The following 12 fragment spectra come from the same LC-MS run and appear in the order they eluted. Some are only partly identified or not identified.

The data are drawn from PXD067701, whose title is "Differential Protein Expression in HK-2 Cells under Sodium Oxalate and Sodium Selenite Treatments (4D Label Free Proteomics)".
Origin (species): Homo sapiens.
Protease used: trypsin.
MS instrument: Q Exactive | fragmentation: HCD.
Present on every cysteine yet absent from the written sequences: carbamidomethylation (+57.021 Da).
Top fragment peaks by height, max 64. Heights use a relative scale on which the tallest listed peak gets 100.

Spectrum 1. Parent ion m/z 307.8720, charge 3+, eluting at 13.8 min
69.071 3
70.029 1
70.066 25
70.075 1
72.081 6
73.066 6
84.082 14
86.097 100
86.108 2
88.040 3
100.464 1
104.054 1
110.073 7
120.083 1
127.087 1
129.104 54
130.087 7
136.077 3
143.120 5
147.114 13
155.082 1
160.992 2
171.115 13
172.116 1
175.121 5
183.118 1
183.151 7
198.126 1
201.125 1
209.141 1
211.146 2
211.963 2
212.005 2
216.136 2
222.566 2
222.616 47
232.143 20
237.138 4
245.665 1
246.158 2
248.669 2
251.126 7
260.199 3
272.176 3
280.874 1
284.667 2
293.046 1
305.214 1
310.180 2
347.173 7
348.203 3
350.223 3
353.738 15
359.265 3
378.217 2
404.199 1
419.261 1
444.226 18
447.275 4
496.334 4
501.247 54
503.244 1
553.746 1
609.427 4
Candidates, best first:
- SKPLHVIK - 75%
Precursor neutral mass: 920.594 Da
Peak annotations:
Imm-P	70.066
Imm-V	72.081
Imm-K-NH3	84.082
Imm-L/I	86.097
Imm-H	110.073
y1-H2O	129.104
y1-NH3	130.087
y1	147.114
b2-H2O	198.126
b2	216.136
y4^2	248.669
y2	260.199
y5^2	305.214
int(LHV)	350.223
y6^2	353.738
y3	359.265
int(PLHV)	447.275
y4	496.334
y5	609.427

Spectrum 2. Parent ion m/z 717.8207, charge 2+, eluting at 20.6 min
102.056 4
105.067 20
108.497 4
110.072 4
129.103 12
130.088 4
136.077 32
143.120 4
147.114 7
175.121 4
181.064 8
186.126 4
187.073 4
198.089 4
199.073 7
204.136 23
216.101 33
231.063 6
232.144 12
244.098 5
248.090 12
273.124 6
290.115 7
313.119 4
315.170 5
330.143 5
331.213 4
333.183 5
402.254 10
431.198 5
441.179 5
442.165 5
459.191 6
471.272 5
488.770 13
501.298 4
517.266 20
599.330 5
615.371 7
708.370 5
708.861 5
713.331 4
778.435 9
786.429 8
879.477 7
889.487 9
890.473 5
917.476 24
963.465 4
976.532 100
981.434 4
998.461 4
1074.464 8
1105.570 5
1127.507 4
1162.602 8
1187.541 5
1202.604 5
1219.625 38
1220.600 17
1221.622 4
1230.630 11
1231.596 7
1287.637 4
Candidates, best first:
- GSYEDAVHSGALND - 85%
Matched intensity: 15%
Bonds covered: 5 of 13
Protein's organism: Homo sapiens
Precursor neutral mass: 1433.627 Da
Order taken from the database: G1-Y3, D5-V7, H8-A11, N13-D14
Peak annotations:
Imm-E	102.056
Imm-H	110.072
Imm-Y	136.077
y2-NH3	231.063
y2	248.090
b3-H2O	290.115
y7	713.331
y10-NH3	981.434
y10	998.461
b11	1074.464
y11	1127.507
b12	1187.541

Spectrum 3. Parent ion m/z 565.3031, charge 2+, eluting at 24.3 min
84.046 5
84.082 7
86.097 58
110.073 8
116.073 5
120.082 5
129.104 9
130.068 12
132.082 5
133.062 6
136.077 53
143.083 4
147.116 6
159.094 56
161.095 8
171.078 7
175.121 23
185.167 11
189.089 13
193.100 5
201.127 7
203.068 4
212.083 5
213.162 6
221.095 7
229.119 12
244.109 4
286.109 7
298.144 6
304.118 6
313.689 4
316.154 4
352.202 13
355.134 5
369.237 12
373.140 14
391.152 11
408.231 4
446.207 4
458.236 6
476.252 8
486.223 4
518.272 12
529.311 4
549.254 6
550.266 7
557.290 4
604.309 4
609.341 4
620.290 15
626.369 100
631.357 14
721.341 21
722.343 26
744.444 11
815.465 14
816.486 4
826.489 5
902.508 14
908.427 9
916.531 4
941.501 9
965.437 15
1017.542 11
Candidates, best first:
- STDSLPGPISR - 99%
Matched intensity: 36%
Bonds covered: 6 of 10
Protein's organism: Homo sapiens
Precursor neutral mass: 1128.592 Da
Order taken from the database: S1-T2, G7-S10
Peak annotations:
Imm-L/I	86.097
a2	161.095
b2-H2O	171.078
y1	175.121
b2	189.089
b3-H2O	286.109
int(DSL-H2O)	298.144
b3	304.118
y6^2	313.689
int(DSL)	316.154
b4-H2O	373.140
b4	391.152
b5-H2O	486.223
y5	529.311
y6-NH3	609.341
y6	626.369
y8	826.489

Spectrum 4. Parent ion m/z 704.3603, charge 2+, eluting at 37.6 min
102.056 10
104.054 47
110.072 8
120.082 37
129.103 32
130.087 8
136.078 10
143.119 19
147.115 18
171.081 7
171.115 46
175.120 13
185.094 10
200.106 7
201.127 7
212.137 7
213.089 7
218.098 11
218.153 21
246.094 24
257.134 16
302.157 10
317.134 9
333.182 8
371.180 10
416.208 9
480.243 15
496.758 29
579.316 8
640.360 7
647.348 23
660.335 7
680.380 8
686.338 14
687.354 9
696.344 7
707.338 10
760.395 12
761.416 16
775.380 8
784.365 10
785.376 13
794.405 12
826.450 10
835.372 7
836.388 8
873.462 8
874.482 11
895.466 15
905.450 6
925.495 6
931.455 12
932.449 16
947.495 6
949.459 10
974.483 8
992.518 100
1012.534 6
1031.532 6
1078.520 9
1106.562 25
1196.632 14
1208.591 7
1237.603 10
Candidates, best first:
- VAMNPTNTVFDAK - 99%
Matched intensity: 54%
Bonds covered: 9 of 12
Protein's organism: Homo sapiens
Precursor neutral mass: 1406.706 Da
Order taken from the database: V1-A2, N7-T8, V9-F10
Peak annotations:
Imm-M	104.054
Imm-F	120.082
y1-H2O	129.103
y1-NH3	130.087
a2	143.119
y1	147.115
b2	171.115
y2-NH3	201.127
int(MN-CO)	218.098
y2	218.153
int(MN)	246.094
b3	302.157
int(AMN)	317.134
y3	333.182
y9^2	496.758
y5	579.316
y7	794.405
y8	895.466
y9	992.518
y10	1106.562
y11	1237.603

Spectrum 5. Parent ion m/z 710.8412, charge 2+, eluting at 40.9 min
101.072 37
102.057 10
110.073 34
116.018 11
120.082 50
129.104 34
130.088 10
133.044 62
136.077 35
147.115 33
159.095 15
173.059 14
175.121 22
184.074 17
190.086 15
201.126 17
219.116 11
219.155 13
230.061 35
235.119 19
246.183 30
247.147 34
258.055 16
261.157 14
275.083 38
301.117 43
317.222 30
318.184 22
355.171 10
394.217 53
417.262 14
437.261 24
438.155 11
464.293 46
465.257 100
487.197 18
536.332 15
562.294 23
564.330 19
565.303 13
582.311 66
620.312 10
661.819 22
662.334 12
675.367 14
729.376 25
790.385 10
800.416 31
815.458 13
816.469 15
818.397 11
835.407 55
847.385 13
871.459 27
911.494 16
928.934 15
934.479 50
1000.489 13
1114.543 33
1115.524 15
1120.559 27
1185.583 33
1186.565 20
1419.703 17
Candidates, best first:
- DGQWVCISDVNK - 99%
Matched intensity: 28%
Bonds covered: 8 of 11
Protein's organism: Homo sapiens
Precursor neutral mass: 1419.668 Da
Order taken from the database: D1-G2, S8-V10
Peak annotations:
Imm-Q	101.072
y1-H2O	129.104
y1-NH3	130.088
Imm-C(cam)	133.044
y1	147.115
Imm-W	159.095
b2	173.059
y2	261.157
b3	301.117
b4	487.197
y5	562.294
y6	675.367
y7	835.407
y8	934.479
y9	1120.559

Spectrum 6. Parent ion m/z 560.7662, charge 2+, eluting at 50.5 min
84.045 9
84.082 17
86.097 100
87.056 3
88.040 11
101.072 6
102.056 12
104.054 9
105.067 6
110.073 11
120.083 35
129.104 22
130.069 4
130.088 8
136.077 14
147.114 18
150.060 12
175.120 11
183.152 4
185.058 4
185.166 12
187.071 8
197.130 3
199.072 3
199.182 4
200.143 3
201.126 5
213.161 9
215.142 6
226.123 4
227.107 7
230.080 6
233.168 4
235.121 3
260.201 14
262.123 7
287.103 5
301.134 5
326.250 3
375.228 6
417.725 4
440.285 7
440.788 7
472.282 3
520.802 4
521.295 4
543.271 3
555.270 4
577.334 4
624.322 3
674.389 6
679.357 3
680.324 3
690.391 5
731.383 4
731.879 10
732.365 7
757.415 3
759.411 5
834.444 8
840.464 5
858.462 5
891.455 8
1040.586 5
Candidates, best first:
- DNGCIWDLK - 99%
Matched intensity: 42%
Bonds covered: 6 of 8
Protein's organism: Homo sapiens
Precursor neutral mass: 1119.518 Da
Order taken from the database: D1-N2, I5-W6
Peak annotations:
Imm-K-NH3	84.082
Imm-L/I	86.097
Imm-N	87.056
a1	88.040
y1-H2O	129.104
y1-NH3	130.088
y1	147.114
b2	230.080
y2	260.201
b3	287.103
y3	375.228
y6^2	417.725
y5	674.389
y6	834.444
y7	891.455

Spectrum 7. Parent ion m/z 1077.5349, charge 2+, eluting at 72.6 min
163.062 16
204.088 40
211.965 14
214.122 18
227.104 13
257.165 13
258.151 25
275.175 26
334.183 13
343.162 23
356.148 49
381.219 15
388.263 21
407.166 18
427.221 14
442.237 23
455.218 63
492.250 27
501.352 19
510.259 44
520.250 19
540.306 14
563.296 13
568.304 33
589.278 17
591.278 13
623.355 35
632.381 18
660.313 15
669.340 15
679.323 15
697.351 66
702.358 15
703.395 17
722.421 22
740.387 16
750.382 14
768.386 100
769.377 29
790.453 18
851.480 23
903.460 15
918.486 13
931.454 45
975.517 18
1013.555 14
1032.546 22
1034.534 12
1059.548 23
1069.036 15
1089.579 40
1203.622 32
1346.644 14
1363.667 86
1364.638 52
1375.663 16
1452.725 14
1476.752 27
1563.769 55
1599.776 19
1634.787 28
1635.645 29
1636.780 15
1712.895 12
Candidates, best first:
- GEYGLASICNGGGGASAMLIQK - 99%
Matched intensity: 33%
Bonds covered: 14 of 21
Protein's organism: Homo sapiens
Precursor neutral mass: 2153.055 Da
Order taken from the database: G1-G4, G13-A15, S16-A17, Q21-K22
Peak annotations:
y2-NH3	258.151
y2	275.175
y3	388.263
b4	407.166
a5	492.250
y4	501.352
b5	520.250
b6	591.278
y5	632.381
b7-H2O	660.313
y7	790.453
y10	975.517
y11	1032.546
y12	1089.579
y13	1203.622
y14-NH3	1346.644
y14	1363.667
y15	1476.752
y16	1563.769
y17	1634.787

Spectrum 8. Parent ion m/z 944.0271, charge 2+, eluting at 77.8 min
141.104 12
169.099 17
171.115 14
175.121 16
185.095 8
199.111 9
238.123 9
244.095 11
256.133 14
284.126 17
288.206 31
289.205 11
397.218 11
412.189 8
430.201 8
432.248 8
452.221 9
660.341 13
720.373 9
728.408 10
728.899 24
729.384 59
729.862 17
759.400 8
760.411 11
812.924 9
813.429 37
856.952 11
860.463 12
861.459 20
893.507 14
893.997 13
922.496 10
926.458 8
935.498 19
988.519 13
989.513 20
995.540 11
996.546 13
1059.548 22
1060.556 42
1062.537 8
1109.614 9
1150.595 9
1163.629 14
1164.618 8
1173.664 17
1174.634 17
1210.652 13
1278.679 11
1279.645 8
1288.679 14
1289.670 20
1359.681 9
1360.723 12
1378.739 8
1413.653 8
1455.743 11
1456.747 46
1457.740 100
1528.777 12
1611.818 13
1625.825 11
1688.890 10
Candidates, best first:
- TPPTLVQTQVEGGATLFK - 25%
- ELPREQPLPPGPIGTER with an M+1 precursor - 5%
Precursor neutral mass: 1886.040 Da
Peak annotations (first sequence):
a2	171.115
b2	199.111
b4	397.218
y17^2	893.507
parent-NH3^2	935.498
y11	1150.595
y12	1278.679
y13-NH3	1360.723
y16	1688.890

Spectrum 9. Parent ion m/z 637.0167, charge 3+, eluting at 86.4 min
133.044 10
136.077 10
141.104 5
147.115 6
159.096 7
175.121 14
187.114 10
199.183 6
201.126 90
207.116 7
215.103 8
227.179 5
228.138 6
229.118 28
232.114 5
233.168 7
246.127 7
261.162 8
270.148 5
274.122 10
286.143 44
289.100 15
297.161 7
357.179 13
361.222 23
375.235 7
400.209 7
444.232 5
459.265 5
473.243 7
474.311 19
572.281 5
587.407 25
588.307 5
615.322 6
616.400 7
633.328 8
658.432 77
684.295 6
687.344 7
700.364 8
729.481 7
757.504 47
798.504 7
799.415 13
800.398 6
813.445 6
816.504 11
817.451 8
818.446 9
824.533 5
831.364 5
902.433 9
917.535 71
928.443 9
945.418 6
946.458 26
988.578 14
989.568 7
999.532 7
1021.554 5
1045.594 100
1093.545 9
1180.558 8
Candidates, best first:
- KLFIGGLSFETT(-18.01)EESLR - 15%
- KLFIGGLSFET(-18.01)TEESLR - 15%
Precursor neutral mass: 1908.028 Da
Peak annotations (first sequence):
y1	175.121
y3	375.235
y7-H2O^2	400.209
y5-H2O	615.322
y5	633.328
b7	729.481
b8-H2O	798.504
b8	816.504
y8-H2O	928.443
y8	946.458
y10	1180.558

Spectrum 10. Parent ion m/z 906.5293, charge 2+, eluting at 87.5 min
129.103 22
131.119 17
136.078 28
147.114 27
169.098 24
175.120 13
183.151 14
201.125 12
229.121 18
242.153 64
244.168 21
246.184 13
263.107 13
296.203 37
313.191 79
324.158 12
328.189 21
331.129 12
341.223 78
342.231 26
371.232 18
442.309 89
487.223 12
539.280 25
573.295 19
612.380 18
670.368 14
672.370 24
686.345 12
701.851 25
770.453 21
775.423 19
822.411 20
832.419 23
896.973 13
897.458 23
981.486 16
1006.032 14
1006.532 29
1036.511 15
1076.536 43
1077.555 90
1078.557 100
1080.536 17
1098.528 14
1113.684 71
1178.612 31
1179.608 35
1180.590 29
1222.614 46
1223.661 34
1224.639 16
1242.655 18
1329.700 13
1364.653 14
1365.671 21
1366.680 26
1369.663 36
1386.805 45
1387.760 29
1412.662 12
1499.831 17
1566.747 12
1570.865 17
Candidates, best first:
- LQALGSEPIQYAVPVVK - 75%
Precursor neutral mass: 1811.044 Da
Peak annotations:
y1-H2O	129.103
Imm-Y	136.078
y1	147.114
b2	242.153
y2	246.184
int(VPV)	296.203
b3	313.191
y4	442.309
y10	1113.684
y13	1386.805

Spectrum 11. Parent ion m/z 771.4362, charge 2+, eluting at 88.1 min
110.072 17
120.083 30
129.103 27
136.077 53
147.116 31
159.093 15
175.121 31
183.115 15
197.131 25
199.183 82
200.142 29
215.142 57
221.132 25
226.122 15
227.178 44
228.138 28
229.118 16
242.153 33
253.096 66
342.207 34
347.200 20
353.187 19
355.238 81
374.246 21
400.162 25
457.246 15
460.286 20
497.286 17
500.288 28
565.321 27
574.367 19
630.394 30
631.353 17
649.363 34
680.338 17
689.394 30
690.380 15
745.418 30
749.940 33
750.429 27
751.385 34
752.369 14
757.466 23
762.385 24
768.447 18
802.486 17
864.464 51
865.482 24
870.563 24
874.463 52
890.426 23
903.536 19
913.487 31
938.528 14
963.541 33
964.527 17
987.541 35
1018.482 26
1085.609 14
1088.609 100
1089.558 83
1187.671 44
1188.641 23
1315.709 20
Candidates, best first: no confident match
Precursor neutral mass: 1540.858 Da

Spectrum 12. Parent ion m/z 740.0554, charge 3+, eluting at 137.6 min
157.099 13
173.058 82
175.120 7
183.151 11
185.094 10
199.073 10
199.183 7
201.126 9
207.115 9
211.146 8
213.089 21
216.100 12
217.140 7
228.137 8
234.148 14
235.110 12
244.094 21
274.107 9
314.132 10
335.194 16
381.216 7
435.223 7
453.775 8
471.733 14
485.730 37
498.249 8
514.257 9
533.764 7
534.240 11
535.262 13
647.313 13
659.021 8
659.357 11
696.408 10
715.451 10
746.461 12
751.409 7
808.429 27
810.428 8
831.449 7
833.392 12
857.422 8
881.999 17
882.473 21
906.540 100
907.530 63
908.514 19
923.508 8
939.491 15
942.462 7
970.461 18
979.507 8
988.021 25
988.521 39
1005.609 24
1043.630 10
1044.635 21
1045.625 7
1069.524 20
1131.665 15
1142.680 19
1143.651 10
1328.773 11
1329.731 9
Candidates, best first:
- DGAPDTGYLWHVPLTFITSK - 90%
Matched intensity: 44%
Bonds covered: 11 of 19
Protein's organism: Homo sapiens
Precursor neutral mass: 2217.144 Da
Order taken from the database: D1-G2, G7-W10, P13-L14, T15-I17, S19-K20
Peak annotations:
b2	173.058
a3	216.100
y2	234.148
b3	244.094
int(DTG)	274.107
y3	335.194
int(TGYL)	435.223
y8^2	453.775
y17^3	659.021
y17^3 13C	659.357
y6	696.408
y14^2	831.449
y15^2	881.999
y8	906.540
y16^2	939.491
b17^2	942.462
y17-NH3^2	979.507
y17^2	988.021
y17^2 13C	988.521
y9	1005.609
y10	1142.680